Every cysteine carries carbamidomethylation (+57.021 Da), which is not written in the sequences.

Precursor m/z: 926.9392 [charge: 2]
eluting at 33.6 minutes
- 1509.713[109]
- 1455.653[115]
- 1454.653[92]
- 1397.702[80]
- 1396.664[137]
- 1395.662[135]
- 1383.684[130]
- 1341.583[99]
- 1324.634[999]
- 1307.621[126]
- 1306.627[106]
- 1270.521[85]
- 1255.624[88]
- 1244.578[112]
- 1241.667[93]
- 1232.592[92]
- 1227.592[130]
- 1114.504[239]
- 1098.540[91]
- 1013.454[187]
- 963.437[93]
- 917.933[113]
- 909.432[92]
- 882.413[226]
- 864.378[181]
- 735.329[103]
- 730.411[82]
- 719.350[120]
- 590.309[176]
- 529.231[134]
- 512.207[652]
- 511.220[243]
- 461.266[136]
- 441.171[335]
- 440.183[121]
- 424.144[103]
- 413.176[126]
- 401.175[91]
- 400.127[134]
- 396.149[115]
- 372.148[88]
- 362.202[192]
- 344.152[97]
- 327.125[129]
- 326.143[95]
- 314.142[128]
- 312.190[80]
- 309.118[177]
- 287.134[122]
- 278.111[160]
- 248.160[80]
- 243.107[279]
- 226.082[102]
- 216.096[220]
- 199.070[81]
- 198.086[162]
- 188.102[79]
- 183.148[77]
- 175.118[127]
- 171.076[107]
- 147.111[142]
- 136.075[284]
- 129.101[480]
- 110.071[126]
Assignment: QSQNAPLTMYEEVNTK
Posterior probability: 0.99
Other contenders: none in contention
Monoisotopic mass: 1851.8673 Da; Precursor error: -1.9 ppm; Backbone bonds with an ion: 14 of 15; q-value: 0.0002; Residues the ladder does not order: Q1-S2
Peak assignments: 1324.63 = y11; 512.21 = b5-NH3; 129.10 = y1-H2O; 441.17 = b4-NH3; 136.08 = imm(Y); 243.11 = internal QN; 511.22 = b5-H2O; 1114.50 = y9; 882.41 = y7; 216.10 = b2; 362.20 = y3; 1013.45 = y8; 590.31 = y5; 198.09 = b2-H2O; 147.11 = y1; 1396.66 = y12 isotope; 461.27 = y4; 1395.66 = y12; 529.23 = b5; 1227.59 = y10; 327.13 = b3-NH3; 314.14 = internal QNA; 1307.62 = y11-NH3; 440.18 = b4-H2O; 719.35 = y6; 917.93 = precursor-H2O 2+; 1509.71 = y13; 1306.63 = y11-H2O; 735.33 = internal PLTMYE; 344.15 = b3; 326.14 = b3-H2O; 401.18 = internal SQNA; 199.07 = b2-NH3; 248.16 = y2; 312.19 = internal PLT; 188.10 = a2

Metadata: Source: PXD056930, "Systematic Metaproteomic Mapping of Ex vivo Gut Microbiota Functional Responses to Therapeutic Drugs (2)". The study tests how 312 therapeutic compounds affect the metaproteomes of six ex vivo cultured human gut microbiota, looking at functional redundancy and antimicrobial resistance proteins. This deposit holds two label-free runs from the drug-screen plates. Conditions of this sample: organism: human gut metagenome; material: feces (ex vivo cultured gut microbiota). Digestion: trypsin. Tandem mass spectra were obtained on Orbitrap Exploris 480 by means of HCD fragmentation.